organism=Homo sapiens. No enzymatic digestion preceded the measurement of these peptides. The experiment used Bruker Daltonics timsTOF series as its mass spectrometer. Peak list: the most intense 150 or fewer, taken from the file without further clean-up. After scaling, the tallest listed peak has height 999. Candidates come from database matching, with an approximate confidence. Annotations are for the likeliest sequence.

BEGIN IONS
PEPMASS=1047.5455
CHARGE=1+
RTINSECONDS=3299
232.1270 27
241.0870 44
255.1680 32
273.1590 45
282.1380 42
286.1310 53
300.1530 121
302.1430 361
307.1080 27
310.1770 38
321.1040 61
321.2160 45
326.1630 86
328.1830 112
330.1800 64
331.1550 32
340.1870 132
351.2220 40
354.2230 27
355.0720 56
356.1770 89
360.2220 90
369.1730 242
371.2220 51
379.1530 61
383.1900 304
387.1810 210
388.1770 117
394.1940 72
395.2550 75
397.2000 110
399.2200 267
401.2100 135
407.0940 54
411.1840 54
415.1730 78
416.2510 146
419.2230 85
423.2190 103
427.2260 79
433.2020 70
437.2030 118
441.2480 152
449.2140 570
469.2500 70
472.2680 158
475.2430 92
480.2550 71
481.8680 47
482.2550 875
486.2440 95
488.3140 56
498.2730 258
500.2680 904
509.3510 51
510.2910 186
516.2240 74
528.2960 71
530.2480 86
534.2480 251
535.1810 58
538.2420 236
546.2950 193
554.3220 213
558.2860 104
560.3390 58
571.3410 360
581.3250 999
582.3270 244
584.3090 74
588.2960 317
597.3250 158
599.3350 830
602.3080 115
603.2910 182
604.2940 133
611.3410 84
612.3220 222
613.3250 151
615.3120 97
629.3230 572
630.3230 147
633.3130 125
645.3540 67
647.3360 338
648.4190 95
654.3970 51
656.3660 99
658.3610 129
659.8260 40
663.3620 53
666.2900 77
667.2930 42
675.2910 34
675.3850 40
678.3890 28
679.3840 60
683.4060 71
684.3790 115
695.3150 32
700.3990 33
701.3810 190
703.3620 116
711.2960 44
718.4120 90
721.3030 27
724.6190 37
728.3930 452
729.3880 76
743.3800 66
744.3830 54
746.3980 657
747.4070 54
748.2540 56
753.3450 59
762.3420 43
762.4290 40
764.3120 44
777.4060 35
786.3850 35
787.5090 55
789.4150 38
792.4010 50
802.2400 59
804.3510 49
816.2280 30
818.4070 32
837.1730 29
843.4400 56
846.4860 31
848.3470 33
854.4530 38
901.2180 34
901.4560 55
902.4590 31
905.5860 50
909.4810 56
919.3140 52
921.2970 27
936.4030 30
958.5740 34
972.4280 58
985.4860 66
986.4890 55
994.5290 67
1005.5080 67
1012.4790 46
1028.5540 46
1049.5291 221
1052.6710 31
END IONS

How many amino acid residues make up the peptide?
Residues: 9.

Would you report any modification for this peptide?
No, none to report.

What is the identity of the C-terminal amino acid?
Tryptophan, W.

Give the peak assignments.
302.1430,y2
449.2140,y3
387.1810,b4
500.2680,b5
599.3350,b6
746.3980,b7
843.4400,b8
369.1730,b4-H2O
482.2550,b5-H2O
581.3250,b6-H2O
728.3930,b7-H2O
472.2680,a5
571.3410,a6
718.4120,a7
286.1310,int(VAD)
300.1530,int(ADL)
328.1830,int(DLV)
360.2220,int(LVF)
399.2200,int(VADL)
475.2430,int(DLVF)
582.3270,b6-H2O+i
729.3880,b7-H2O+i
747.4070,b7+i

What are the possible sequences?
* TVADLVFPW, probability 0.99

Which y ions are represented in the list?
y2 and y3.

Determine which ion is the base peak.
For m/z 581.3250, the assignment is b6-H2O: the first 6 residues (TVADLV), charge 1+ after loss of water.

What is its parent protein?
Heparan-alpha-glucosaminide N-acetyltransferase (HGSNAT, Q68CP4), residues 304 to 312.

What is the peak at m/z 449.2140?
m/z 449.2140 is labelled y3, which refers to the last 3 residues (FPW), charge 1+.